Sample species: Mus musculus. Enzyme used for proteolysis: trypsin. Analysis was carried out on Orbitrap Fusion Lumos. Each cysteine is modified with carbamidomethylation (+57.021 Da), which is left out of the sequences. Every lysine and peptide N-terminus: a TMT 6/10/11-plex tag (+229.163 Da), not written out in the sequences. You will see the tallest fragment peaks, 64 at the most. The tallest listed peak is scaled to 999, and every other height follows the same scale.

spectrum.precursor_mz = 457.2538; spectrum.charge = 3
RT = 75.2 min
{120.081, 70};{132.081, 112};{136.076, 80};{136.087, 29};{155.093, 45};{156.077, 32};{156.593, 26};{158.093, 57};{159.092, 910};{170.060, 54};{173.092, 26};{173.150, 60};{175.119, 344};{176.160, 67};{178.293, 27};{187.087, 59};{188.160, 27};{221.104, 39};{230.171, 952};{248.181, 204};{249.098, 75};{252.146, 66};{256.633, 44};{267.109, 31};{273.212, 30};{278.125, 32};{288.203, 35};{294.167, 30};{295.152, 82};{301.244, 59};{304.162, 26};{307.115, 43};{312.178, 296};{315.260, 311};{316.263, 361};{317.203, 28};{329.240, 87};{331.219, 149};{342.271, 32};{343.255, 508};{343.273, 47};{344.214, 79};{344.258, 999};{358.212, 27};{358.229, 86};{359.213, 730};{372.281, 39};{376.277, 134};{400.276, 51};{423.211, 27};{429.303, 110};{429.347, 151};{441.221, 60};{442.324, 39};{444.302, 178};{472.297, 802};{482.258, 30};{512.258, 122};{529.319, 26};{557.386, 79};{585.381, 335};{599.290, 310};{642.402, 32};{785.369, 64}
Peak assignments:
mz,ion
175.119,y(1)
312.178,y(2)
156.593,y(2)(2+)
441.221,y(3)
512.258,y(4)
256.633,y(4)(2+)
599.290,y(5)
785.369,y(6)
359.213,b(1)
472.297,b(2)
585.381,b(3)
158.093,y(1)-NH3
294.167,y(2)-H2O
295.152,y(2)-NH3
423.211,y(3)-H2O
331.219,a(1)
444.302,a(2)
557.386,a(3)
249.098,int. EH-H2O
267.109,int. EH
159.092,imm. W
230.171,cleaved tag
Ranking: {"ELLWSAEHR": "99%"}
Elemental formula: C59[13C]4H97N16[15N]O17
Precursor error: +3.1 ppm
Species: Mus musculus
Observed mass: 1368.740 Da
Residues whose order the peaks leave open: none